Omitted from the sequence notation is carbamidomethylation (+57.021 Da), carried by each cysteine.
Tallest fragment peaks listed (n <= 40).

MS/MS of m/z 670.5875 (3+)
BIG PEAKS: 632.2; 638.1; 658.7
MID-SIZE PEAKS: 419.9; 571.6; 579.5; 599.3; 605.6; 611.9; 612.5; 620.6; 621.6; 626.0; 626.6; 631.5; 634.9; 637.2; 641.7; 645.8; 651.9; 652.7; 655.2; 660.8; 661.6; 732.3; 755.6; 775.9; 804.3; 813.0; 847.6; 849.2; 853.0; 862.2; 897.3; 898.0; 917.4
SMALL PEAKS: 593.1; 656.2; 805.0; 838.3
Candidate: GTEDGSGS(ph)PHS(ph)PPHLCSK 75%; else GTEDGS(ph)GSPHS(ph)PPHLCSK 10%; else GTEDGSGS(ph)PHSPPHLCS(ph)K 5%
Protein's organism: Mus musculus
Measured neutral mass: 2008.741 Da
Assignments for the first candidate: y7+ = 838.3 | y7++ = 419.9 | y10++ = 620.6 | y12++ = 732.3 | y13++ = 775.9 | y14++ = 804.3 | y15++ = 862.2 | y14-H3PO4++ = 755.6 | y15-H3PO4++ = 813.0 | b13-H3PO4++ = 634.9 | precursor-H3PO4+++ = 638.1

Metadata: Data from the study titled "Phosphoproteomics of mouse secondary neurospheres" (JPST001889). The specimen is from Mus musculus. Protease used: trypsin. Data acquired on LTQ Orbitrap. Fragments were measured at unit resolution, so match them within 0.5 m/z.